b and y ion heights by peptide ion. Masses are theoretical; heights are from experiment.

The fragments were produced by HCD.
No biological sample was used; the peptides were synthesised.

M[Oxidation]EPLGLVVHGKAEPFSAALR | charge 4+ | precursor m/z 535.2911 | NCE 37
1. 175.119/0.308 <y_1>
2. 277.085/0.154 <b_2>
3. 288.203/0.077 <y_2>
4. 359.240/0.192 <y_3>
5. 381.219/0.115 <y_7++>
6. 428.567/0.038 <y_12+++>
7. 430.277/0.269 <y_4>
8. 517.309/1.000 <y_5>
9. 573.817/0.077 <y_11++>
10. 642.346/0.308 <y_12++>
11. 664.378/0.308 <y_6>
12. 691.881/0.115 <y_13++>
13. 741.415/0.115 <y_14++>
14. 761.430/0.461 <y_7>
15. 826.468/0.231 <y_16++>
16. 883.010/0.115 <y_17++>
17. 890.473/0.115 <y_8>
18. 961.510/0.154 <y_9>
19. 1089.605/0.077 <y_10>
20. 1146.627/0.231 <y_11>
21. 1283.686/0.077 <y_12>

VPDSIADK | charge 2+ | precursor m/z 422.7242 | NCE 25
1. 147.113/0.020 <y_1>
2. 197.128/0.030 <b_2>
3. 333.177/0.020 <y_3>
4. 373.190/1.000 <y_7++>
5. 533.293/0.050 <y_5>
6. 648.320/0.140 <y_6>
7. 745.373/0.310 <y_7>

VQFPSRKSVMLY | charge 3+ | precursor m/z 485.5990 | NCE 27
1. 182.081/0.470 <y_1>
2. 228.134/0.550 <b_2>
3. 295.165/0.120 <y_2>
4. 375.203/0.070 <b_3>
5. 426.206/0.010 <y_3>
6. 492.271/0.020 <y_8++>
7. 515.296/0.020 <b_9++>
8. 540.797/0.220 <y_9++>
9. 580.816/0.020 <b_10++>
10. 614.331/1.000 <y_10++>
11. 637.358/0.030 <b_11++>
12. 678.361/0.400 <y_11++>
13. 930.516/0.020 <b_8>
14. 1080.587/0.060 <y_9>

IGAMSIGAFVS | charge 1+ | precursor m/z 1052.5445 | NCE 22
1. 373.190/0.040 <b_4>
2. 460.222/0.120 <b_5>
3. 573.307/0.300 <b_6>
4. 593.329/0.170 <y_6>
5. 630.328/0.080 <b_7>
6. 680.361/0.170 <y_7>
7. 701.365/0.340 <b_8>
8. 811.402/0.060 <y_8>
9. 848.433/0.760 <b_9>
10. 882.439/0.030 <y_9>
11. 947.502/1.000 <b_10>